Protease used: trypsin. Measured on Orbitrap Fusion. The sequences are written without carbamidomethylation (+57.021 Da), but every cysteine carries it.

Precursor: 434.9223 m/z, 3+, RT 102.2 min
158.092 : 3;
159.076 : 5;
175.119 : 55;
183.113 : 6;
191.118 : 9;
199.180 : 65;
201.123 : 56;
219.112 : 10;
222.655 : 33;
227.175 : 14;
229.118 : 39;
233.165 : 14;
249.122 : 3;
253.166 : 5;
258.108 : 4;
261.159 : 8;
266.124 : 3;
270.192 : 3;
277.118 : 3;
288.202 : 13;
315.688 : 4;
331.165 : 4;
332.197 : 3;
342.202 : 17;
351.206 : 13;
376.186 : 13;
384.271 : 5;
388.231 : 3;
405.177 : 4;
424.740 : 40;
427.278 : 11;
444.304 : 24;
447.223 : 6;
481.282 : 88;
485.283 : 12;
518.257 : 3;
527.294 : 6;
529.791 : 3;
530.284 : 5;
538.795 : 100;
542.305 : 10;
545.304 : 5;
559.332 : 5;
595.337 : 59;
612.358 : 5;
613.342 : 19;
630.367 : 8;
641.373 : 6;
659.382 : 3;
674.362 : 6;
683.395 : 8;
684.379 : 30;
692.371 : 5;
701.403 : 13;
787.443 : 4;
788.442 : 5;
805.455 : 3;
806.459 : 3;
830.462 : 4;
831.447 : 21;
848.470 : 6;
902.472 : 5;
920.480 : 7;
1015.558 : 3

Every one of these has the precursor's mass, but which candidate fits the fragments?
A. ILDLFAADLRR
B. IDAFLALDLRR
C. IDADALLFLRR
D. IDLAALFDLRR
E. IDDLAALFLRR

Chosen: A (ILDLFAADLRR).

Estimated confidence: confident, 99%
Peak annotations: 158.09 is y1-NH3, 175.12 is y1, 191.12 is FA-CO internal, 199.18 is a2, 201.12 is LD-CO internal, 219.11 is FA internal, 222.66 is y3++, 227.18 is b2, 229.12 is LD internal, 233.17 is LF-CO internal, 258.11 is AAD internal, 261.16 is LF internal, 270.19 is LR internal, 315.69 is y5++, 332.20 is LFA internal, 342.20 is b3, 351.21 is y6++, 376.19 is DLF internal, 405.18 is FAAD internal, 424.74 is y7++, 427.28 is y3-NH3, 444.30 is y3, 447.22 is DLFA internal, 481.28 is y8++, 529.79 is y9-H2O++, 530.28 is y9-NH3++, 538.80 is y9++, 542.31 is y4-NH3, 559.33 is y4, 595.34 is y10++, 612.36 is y5-H2O, 613.34 is y5-NH3, 630.37 is y5, 683.40 is y6-H2O, 684.38 is y6-NH3, 701.40 is y6, 830.46 is y7-H2O, 831.45 is y7-NH3, 848.47 is y7